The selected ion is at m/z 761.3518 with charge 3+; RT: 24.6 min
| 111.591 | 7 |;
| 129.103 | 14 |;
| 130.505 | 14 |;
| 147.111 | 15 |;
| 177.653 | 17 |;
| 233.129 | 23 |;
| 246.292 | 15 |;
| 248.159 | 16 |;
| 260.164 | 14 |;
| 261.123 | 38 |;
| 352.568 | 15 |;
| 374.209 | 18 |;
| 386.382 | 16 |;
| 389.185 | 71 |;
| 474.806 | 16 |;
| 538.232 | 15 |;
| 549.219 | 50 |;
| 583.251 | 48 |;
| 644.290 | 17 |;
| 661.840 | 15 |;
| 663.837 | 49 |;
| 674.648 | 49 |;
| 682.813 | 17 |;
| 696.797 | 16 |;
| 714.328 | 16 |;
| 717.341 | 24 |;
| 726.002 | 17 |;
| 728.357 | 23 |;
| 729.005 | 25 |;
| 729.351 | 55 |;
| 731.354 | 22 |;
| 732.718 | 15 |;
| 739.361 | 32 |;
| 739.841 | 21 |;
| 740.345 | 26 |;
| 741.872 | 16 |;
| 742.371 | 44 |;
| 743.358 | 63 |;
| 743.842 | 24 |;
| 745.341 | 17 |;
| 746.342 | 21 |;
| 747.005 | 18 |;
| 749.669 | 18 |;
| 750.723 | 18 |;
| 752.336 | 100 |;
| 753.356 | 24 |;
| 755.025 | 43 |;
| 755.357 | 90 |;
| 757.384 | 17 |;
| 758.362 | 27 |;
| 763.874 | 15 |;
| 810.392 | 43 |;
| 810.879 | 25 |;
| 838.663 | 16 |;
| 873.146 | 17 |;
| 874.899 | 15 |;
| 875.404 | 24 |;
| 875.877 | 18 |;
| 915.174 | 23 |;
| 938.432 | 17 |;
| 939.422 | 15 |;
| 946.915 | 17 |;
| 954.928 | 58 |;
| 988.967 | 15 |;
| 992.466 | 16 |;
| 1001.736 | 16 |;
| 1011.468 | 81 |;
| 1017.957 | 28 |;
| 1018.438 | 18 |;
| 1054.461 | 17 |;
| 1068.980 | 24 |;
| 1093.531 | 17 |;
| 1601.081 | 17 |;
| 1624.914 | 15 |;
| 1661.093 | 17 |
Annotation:
147.111  y1 +K
248.159  y2 +T
661.840  y12++
741.872  y13++ +C(cam)
810.392  y14++ +H
874.899  y15++ +E
954.928  y16++ +C(cam)
1011.468  y17++ +I
674.648  y17+++
729.005  y18+++ +Y
261.123  b2 +PY
374.209  b3 +I
1017.957  b17++
129.103  y1-H2O
233.129  a2
755.357  p-H2O+++
875.404  y15++ M+1
Proposed sequence: PYIC(cam)EHC(cam)GRAFNQSSNLTK (90%)
Modified residues: carbamidomethylation on C4 and carbamidomethylation on C7; Chemical formula: C96H148N30O31S2; Theoretical neutral mass: 2281.0368 Da; Mass error: -1.4 ppm; Matched intensity: 29%; Precursor neutral mass: 2281.034 Da; Residues whose order the peaks leave open: G8-L17

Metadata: The sample: run type: standard. For these spectra the fragmentation method was HCD. The sample consists of synthetic peptides.